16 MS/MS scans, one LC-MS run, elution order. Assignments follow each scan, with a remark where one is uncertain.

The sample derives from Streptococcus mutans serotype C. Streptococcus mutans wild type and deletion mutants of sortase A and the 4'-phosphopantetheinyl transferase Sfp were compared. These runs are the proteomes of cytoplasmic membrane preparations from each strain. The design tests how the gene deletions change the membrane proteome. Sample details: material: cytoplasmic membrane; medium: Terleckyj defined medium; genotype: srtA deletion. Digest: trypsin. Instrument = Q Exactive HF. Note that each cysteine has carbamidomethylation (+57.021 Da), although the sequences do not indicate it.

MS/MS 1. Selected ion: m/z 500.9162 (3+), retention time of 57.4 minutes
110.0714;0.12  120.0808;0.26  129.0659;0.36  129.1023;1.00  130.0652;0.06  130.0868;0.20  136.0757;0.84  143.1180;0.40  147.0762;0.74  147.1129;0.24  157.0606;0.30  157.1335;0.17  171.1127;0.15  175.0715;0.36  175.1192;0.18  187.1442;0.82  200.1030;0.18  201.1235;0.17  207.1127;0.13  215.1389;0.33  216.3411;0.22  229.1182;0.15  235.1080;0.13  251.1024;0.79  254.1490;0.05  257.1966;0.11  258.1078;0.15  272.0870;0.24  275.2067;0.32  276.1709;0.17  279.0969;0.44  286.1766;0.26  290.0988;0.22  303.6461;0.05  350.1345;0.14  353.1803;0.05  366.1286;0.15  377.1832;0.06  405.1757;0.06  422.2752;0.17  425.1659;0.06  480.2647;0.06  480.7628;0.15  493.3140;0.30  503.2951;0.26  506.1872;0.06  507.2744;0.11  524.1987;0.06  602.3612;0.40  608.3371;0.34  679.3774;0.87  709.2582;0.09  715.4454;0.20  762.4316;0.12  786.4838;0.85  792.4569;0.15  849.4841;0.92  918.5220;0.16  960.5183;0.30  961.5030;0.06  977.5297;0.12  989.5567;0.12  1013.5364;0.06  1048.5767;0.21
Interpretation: SSDYAQGIADAFKK (99%)
PTMs: none
Calculated monoisotopic mass: 1499.7256 Da
From protein: ABC transporter substrate-binding protein (IGS65_000420, A0AAX1K2I9)
Measured neutral mass: 1499.727 Da
Matched peaks:
120.08  imm. F
129.10  y1-H2O
130.09  y1-NH3
136.08  imm. Y
143.12  GI-CO internal
147.08  a2
147.11  y1
157.06  b2-H2O
171.11  GI internal
175.07  b2
200.10  AQ internal
207.11  YA-CO internal
235.11  YA internal
251.10  DY-CO internal
257.20  y2-H2O
258.11  ADA internal
272.09  b3-H2O
275.21  y2
276.17  FK internal
279.10  DY internal
290.10  b3
350.13  DYA internal
366.13  SDY internal
405.18  ADAF internal
422.28  y3
480.26  y9-H2O^2+
480.76  y9-NH3^2+
493.31  y4
506.19  b5-H2O
524.20  b5
608.34  y5
679.38  y6
792.46  y7
849.48  y8
960.52  y9-NH3
977.53  y9
1048.58  y10

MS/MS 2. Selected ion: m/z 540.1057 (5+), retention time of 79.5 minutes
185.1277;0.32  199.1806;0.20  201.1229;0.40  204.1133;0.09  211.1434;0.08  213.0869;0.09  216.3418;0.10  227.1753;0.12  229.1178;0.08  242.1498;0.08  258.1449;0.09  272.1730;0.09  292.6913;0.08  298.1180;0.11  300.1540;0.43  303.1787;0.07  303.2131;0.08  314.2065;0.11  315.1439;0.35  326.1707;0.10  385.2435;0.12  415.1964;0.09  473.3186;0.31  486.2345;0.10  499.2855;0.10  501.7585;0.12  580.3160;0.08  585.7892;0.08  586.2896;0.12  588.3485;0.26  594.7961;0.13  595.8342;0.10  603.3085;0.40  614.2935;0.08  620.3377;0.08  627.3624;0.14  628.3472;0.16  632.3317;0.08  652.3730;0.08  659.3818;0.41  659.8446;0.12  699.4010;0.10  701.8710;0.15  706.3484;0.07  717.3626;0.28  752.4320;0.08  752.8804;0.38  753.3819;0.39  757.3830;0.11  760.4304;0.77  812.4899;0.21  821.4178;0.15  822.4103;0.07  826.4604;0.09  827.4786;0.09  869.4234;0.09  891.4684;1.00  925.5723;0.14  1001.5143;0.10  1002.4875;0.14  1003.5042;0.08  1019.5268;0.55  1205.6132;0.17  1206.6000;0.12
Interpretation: LKQEISLLLQQYETEHKNLLQK (90%)
PTMs: none
Calculated monoisotopic mass: 2695.4909 Da
From protein: DUF4391 domain-containing protein (IGS65_002690, A0AAX1K4G0)
Measured neutral mass: 2695.492 Da
Matched peaks:
258.14  y2-NH3
499.29  b4
620.34  y10^2+
699.40  b6
701.87  y11^2+
757.38  y12-NH3^2+
812.49  b7
821.42  y13-NH3^2+
925.57  b8

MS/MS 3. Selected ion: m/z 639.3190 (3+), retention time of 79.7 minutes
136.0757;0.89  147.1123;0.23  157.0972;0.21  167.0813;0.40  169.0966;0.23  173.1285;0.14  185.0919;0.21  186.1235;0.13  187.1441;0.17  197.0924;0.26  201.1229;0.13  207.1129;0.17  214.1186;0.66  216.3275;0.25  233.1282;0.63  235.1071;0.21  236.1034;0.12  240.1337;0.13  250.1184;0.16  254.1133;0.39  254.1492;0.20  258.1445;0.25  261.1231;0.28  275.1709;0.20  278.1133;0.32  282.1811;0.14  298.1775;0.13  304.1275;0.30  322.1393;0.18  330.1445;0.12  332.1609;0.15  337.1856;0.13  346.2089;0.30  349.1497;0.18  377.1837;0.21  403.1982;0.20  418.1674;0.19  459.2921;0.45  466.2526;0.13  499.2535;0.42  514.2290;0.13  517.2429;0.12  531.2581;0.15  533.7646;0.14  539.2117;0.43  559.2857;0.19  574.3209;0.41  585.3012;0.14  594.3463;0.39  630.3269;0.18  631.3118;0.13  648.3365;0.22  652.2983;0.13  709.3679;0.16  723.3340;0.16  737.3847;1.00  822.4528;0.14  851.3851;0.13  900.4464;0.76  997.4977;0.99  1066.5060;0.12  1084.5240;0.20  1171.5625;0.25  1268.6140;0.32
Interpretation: VNYASLPSSPYYDLAQK (99%)
PTMs: none
Calculated monoisotopic mass: 1914.9363 Da
From protein: O-acetylhomoserine aminocarboxypropyltransferase/cysteine synthase (IGS65_002430, A0AAX1K3H3)
Measured neutral mass: 1914.935 Da
Matched peaks:
136.08  imm. Y
147.11  y1
157.10  PS-CO internal
167.08  PS-H2O internal
173.13  SL-CO internal
185.09  PS internal
186.12  a2
197.09  b2-NH3
201.12  SL internal
207.11  YA-CO internal
214.12  b2
233.13  PY-CO internal
235.11  YA internal
250.12  NY-CO internal
258.14  y2-NH3
261.12  PY internal
275.17  y2
278.11  NY internal
298.18  SLP internal
304.13  YAS-H2O internal
322.14  YAS internal
346.21  y3
349.15  NYA internal
377.18  b3
459.29  y4
499.25  y8^2+
517.24  b5-H2O
533.76  y9-H2O^2+
539.21  PYYD internal
574.32  y5
630.33  b6-H2O
631.31  b6-NH3
648.34  b6
652.30  PYYDL internal
723.33  PYYDLA internal
737.38  y6
900.45  y7
997.50  y8
1084.52  y9
1171.56  y10
1268.61  y11

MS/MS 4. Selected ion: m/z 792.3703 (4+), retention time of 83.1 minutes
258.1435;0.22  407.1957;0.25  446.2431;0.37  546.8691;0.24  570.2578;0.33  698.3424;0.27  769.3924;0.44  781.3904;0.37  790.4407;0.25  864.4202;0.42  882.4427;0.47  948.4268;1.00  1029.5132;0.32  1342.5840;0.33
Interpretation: KSMAYSLTFQNPNDNLTDEEVAKYMEK (90%)
PTMs: none
Calculated monoisotopic mass: 3165.4635 Da
From protein: Phenylalanine--tRNA ligase beta subunit (pheT, Q8CWX2)
Measured neutral mass: 3165.452 Da
Matched peaks:
258.14  y2-H2O
407.20  y3
570.26  y4
698.34  y5
769.39  y6
781.39  b7
864.42  b8-H2O
882.44  b8
948.43  y16^2+
1029.51  b9

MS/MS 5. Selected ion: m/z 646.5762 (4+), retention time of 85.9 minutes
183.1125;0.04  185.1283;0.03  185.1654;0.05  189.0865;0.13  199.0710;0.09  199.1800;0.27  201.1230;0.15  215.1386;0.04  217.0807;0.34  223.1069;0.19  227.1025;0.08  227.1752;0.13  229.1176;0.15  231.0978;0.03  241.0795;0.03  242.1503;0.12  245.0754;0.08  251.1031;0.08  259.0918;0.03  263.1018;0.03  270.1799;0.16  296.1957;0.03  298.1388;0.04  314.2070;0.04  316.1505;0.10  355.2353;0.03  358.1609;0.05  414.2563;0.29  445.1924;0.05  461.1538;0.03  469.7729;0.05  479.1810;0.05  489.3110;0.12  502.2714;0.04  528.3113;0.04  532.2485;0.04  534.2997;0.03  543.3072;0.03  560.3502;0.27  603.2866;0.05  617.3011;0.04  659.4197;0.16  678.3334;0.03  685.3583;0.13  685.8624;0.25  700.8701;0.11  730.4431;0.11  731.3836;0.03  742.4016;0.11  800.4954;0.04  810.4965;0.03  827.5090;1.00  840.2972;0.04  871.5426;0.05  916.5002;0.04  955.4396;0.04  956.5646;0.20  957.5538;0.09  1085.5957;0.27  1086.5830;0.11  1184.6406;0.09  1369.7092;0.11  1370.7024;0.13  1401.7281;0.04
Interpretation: IISYFDTDEVSEVEEPAVASVKR (99%)
PTMs: none
Calculated monoisotopic mass: 2582.2752 Da
From protein: Cell division protein SepF (sepF, Q8DVD7)
Measured neutral mass: 2582.276 Da
Matched peaks:
183.11  IS-H2O internal
189.09  DT-CO internal
199.07  DT-H2O internal
199.18  a2
201.12  IS internal
217.08  DT internal
223.11  SY-CO internal
227.10  EP internal
227.18  b2
229.12  EV internal
231.10  EE-CO internal
241.08  EE-H2O internal
242.15  AVA internal
245.08  DE internal
251.10  SY internal
259.09  EE internal
263.10  FD internal
296.20  b3-H2O
298.14  EPA internal
314.21  b3
316.15  EVS internal
358.16  EVE internal
414.26  y8^2+
445.19  TDEV internal
461.15  DTDE internal
469.77  y9-H2O^2+
489.31  y4
534.30  y10-H2O^2+
543.31  y10^2+
560.35  y5
659.42  y6
700.87  y13^2+
827.51  y8
955.44  b8
956.56  y9
1085.60  y10

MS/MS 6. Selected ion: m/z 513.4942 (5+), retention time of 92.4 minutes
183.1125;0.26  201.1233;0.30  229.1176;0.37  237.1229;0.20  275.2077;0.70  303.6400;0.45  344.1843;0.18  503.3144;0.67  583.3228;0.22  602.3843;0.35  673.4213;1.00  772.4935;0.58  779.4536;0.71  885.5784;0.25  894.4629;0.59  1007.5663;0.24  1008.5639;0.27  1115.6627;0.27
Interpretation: LDGAAQRVPVPTGSVTELVAVLDKK (90%)
PTMs: none
Calculated monoisotopic mass: 2562.4381 Da
From protein: Glyceraldehyde-3-phosphate dehydrogenase (gapC, Q8DVV3)
Measured neutral mass: 2562.435 Da
Matched peaks:
201.12  a2
229.12  b2
275.21  y2
503.31  y4
602.38  y5
673.42  y6
772.49  y7
885.58  y8
1007.57  b10
1008.56  b10 13C
1115.66  y10

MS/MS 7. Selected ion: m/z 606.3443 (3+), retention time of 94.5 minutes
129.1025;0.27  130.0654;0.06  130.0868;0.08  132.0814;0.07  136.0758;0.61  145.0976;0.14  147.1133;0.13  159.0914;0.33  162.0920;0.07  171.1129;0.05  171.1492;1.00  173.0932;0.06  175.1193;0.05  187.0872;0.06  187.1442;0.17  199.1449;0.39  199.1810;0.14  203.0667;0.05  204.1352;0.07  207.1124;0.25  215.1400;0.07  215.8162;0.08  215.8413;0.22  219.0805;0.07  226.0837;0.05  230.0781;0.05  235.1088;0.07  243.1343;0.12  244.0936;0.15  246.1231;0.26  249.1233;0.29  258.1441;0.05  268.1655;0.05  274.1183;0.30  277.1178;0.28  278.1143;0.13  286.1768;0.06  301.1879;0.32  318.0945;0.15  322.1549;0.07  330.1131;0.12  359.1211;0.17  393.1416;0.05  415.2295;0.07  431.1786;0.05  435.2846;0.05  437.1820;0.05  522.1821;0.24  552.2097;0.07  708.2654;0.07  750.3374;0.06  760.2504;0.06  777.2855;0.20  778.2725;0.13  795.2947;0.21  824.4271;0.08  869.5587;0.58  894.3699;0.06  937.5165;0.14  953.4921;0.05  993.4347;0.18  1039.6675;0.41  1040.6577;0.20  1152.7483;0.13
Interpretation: FSDSDLIGLPIRVTVGK (90%)
PTMs: none
Calculated monoisotopic mass: 1816.0094 Da
From protein: Proline--tRNA ligase (proS, Q8DSJ9)
Measured neutral mass: 1816.011 Da
Matched peaks:
129.10  y1-H2O
130.09  y1-NH3
147.11  y1
204.14  y2
207.11  a2
235.11  b2
286.18  y3-NH3
435.28  y8^2+
869.56  y8
1039.67  y10
1152.75  y11

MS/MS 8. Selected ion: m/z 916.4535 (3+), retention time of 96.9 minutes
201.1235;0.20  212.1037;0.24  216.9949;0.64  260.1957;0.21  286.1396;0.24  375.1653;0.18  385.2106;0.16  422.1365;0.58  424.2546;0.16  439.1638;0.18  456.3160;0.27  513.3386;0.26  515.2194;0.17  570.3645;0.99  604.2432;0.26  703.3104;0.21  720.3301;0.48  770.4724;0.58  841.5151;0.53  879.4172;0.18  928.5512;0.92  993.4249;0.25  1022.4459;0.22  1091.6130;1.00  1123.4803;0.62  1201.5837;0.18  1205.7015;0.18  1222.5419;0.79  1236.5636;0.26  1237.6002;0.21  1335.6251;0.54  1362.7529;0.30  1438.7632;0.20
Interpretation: QYM[Oxidation]VTVGTDPNYGTLYSASLGGPVIK (90%)
PTMs: oxidation on M3
Calculated monoisotopic mass: 2746.3524 Da
From protein: Penicillin-binding protein PBP2X (pbp2x, A0AAX1K0V7)
Measured neutral mass: 2746.339 Da
Matched peaks:
201.12  VT internal
212.10  PN internal
260.20  y2
375.17  b3-CH4SO
422.14  b3-NH3
439.16  b3
456.32  y4
513.34  y5
570.36  y6
720.33  b6-H2O
770.47  y8
841.52  y9
928.55  y10
993.42  b9-H2O
1091.61  y11
1222.54  b11
1362.75  y14

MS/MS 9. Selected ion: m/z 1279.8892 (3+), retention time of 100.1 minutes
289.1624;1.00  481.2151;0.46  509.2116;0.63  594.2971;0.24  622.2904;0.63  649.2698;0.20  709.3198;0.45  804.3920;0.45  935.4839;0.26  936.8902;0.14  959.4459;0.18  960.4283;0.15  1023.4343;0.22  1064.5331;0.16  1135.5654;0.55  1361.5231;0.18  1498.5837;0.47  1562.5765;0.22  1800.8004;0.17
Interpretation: AANDHLSILEAWSYDDTPYLHDDGDNM[Oxidation]INMDNR (55%) or AANDHLSILEAWSYNDTPYLHDDGDNM[Oxidation]INMDNR selected as M+1 (30%) or something unlisted (15%)
The fragments do not clearly separate these candidates.
Measured neutral mass: 3836.646 Da
Matched peaks for the leading candidate:
289.16  y2
481.22  a5
509.21  b5
594.30  a6
622.29  b6
649.27  y5
709.32  b7
804.39  b8-H2O
935.48  b9
1023.43  y8
1064.53  b10
1135.57  b11
1361.52  y12-CH4SO
1498.58  y13-CH4SO
1562.58  y13

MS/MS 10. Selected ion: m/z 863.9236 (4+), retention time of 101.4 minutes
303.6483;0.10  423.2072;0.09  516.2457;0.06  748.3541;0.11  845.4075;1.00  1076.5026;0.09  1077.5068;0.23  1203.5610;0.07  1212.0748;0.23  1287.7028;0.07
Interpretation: DGKTWTQSTEKDFRPLLMTWWPSQETQR (60%) or something unlisted (40%)
Measured neutral mass: 3451.665 Da
Matched peaks:
423.21  y7^2+
516.25  y8^2+
748.35  y6
845.41  y7

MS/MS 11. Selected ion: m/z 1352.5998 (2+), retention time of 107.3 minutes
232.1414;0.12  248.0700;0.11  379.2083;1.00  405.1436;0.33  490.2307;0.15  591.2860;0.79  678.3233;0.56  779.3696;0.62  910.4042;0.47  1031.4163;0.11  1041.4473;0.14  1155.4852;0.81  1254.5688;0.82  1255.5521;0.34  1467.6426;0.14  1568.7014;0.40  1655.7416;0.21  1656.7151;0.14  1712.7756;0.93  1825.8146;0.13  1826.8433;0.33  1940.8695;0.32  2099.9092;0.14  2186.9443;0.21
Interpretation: MGTDISCNLGSTNVVNMMTSPDFGR (99%)
PTMs: only the fixed ones
Calculated monoisotopic mass: 2703.1761 Da
From protein: Ribonucleoside-diphosphate reductase (nrdE, A0AAX1K5T3)
Measured neutral mass: 2703.185 Da
Matched peaks:
232.14  y2
248.07  SC internal
379.21  y3
405.14  b4
591.29  y5
678.32  y6
779.37  y7
910.40  y8
1031.42  b10-H2O
1041.45  y9
1155.49  y10
1254.57  y11
1467.64  y13
1568.70  y14
1655.74  y15
1712.78  y16
2099.91  y19
2186.94  y20

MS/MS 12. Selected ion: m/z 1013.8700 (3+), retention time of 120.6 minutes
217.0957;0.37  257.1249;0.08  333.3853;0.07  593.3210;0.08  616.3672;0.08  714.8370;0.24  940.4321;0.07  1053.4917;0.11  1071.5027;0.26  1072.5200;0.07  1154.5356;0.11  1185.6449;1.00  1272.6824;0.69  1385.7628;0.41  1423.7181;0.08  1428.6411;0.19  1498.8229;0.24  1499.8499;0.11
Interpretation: LFDTNHETITQQIILSPETEINTILR (90%)
PTMs: none
Calculated monoisotopic mass: 3038.5924 Da
From protein: HD domain-containing protein (IGS65_004430, A0AAX1K4K8)
Measured neutral mass: 3038.588 Da
Matched peaks:
257.12  QQ internal
593.32  y10^2+
616.37  y5
714.84  b12^2+
940.43  b8-H2O
1053.49  b9-H2O
1071.50  b9
1154.54  b10-H2O
1185.64  y10
1272.68  y11
1385.76  y12
1428.64  b12
1498.82  y13

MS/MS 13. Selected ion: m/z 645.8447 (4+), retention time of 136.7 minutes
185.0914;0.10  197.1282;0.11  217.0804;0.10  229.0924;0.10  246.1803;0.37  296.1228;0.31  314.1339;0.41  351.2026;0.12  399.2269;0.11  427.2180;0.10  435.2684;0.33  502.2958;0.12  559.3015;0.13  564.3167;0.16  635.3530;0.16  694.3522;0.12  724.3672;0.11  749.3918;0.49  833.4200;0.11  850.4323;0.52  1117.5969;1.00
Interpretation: LGLFLAMQYPSEIPGITNAEFIR (90%)
PTMs: none
Calculated monoisotopic mass: 2579.3458 Da
From protein: Fe-S cluster assembly ATPase SufC (sufC, A0AAX1K0V3)
Measured neutral mass: 2579.350 Da
Matched peaks:
185.09  PS internal
217.08  SE internal
296.12  PSE-H2O internal
314.13  PSE internal
427.22  PSEI internal
435.27  y3
559.30  y10^2+
564.32  y4
635.35  y5
749.39  y6
833.42  y7-NH3
850.43  y7
1117.60  y10

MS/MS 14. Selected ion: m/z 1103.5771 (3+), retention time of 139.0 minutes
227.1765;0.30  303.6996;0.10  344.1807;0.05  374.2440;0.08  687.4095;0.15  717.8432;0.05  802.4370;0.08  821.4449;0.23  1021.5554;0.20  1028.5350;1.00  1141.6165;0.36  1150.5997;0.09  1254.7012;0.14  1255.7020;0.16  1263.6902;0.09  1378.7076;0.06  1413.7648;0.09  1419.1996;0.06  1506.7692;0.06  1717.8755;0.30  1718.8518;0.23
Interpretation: LIFVGTLEELKANYPNQDLESIYLELAGR (90%)
PTMs: none
Calculated monoisotopic mass: 3307.7340 Da
From protein: ABC transporter ATP-binding protein (IGS65_003035, A0AAX1K418)
Measured neutral mass: 3307.709 Da
Matched peaks:
227.18  b2
344.18  TLE internal
374.24  b3
821.44  y7
1021.56  y9
1150.60  y10
1263.69  y11
1378.71  y12
1506.77  y13
1717.88  y15

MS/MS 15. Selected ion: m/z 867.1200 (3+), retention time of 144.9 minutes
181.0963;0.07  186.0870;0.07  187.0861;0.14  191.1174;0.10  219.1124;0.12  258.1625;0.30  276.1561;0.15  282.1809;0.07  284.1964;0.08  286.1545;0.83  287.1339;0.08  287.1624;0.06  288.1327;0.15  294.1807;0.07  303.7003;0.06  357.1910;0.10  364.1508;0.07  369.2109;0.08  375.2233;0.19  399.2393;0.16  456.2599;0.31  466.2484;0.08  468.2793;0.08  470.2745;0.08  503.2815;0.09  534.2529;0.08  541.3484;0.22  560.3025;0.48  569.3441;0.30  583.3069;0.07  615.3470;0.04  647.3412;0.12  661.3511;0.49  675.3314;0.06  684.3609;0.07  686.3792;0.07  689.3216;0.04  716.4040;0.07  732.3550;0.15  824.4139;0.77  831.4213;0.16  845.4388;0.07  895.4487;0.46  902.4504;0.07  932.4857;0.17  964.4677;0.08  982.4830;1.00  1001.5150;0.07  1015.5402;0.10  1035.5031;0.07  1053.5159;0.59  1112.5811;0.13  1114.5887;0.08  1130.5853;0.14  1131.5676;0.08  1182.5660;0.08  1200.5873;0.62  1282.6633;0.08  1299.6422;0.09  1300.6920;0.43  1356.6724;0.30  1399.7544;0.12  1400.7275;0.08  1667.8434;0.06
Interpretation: VWLGIFTDPTLGVFASAYTGQVEK (99%)
PTMs: none
Calculated monoisotopic mass: 2598.3370 Da
Measured neutral mass: 2598.338 Da
Matched peaks:
186.09  GQ internal
191.12  FA-CO internal
219.11  FA internal
258.16  a2
276.16  y2
284.20  LGI internal
286.15  b2
287.13  TGQ internal
357.19  WLG internal
364.15  FTD internal
369.21  PTLG internal
375.22  y3
399.24  b3
456.26  b4
468.28  PTLGV internal
470.27  WLGI internal
503.28  y4
541.35  a5
560.30  y5
569.34  b5
615.35  PTLGVF internal
661.35  y6
824.41  y7
895.45  y8
932.49  b8
964.47  y9-H2O
982.48  y9
1035.50  y10-H2O
1053.52  y10
1112.58  b10-H2O
1130.59  b10
1182.57  y11-H2O
1200.59  y11
1300.69  b12
1356.67  y13
1399.75  b13

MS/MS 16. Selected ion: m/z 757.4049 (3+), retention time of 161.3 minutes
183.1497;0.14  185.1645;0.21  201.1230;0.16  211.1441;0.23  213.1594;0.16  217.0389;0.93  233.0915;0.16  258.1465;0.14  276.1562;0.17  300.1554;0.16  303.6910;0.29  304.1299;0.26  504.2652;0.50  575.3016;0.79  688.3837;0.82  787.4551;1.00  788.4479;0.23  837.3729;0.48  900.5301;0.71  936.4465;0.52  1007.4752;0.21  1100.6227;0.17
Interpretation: YGGFDSPIVAYSILVIADIEK (90%)
PTMs: none
Calculated monoisotopic mass: 2269.1882 Da
From protein: CRISPR-associated endonuclease Cas9 (cas9, Q8DTE3)
Measured neutral mass: 2269.193 Da
Matched peaks:
183.15  PI-CO internal
185.16  IV-CO internal
201.12  SI internal
211.14  PI internal
213.16  IV internal
258.15  y2-H2O
276.16  y2
300.16  IAD internal
504.27  y4
575.30  y5
688.38  y6
787.46  y7
837.37  b8
900.53  y8
936.45  b9
1007.48  b10